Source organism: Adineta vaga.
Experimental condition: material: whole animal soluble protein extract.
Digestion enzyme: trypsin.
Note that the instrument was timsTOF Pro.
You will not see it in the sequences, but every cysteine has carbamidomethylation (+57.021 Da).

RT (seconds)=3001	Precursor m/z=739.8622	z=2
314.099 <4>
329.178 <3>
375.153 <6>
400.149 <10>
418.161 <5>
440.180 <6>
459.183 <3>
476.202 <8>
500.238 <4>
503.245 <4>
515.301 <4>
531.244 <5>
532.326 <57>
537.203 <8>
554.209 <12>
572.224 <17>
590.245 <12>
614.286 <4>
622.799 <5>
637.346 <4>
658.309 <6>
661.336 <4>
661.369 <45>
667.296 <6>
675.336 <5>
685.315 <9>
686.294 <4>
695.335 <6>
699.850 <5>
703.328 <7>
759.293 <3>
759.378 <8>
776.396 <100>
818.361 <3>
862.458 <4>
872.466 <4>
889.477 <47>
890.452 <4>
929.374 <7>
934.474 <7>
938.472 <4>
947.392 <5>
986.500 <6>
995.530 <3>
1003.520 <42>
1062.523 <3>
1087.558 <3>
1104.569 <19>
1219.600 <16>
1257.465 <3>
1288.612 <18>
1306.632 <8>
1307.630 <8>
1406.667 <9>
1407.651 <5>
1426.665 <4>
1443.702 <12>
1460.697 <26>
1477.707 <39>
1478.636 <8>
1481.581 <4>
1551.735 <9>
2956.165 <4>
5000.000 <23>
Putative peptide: ATSDTNIDEPFLR
Certainty: 99%
Competing matches: none
Modified residues: none | Chemical formula: C63H99N17O24 | Theoretical neutral mass: 1477.7049 Da | Mass error: +3.4 ppm | Cleavages seen: 8 of 12 | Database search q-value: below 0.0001 | Precursor neutral mass: 1477.710 Da
Fragment matches:
  776.40 y6
  532.33 y4
  889.48 y7
  661.37 y5
  1003.52 y8
  1104.57 y9
  1288.61 y11-H2O
  1219.60 y10
  590.25 b6
  685.32 b7-H2O
  1307.63 y11+i
  1306.63 y11
  476.20 b5
  703.33 b7
  986.50 y8-NH3
  375.15 b4
  695.34 y12-H2O^2
  947.39 b9
  418.16 internal SDTN
  675.34 a7
  515.30 y4-NH3
  818.36 b8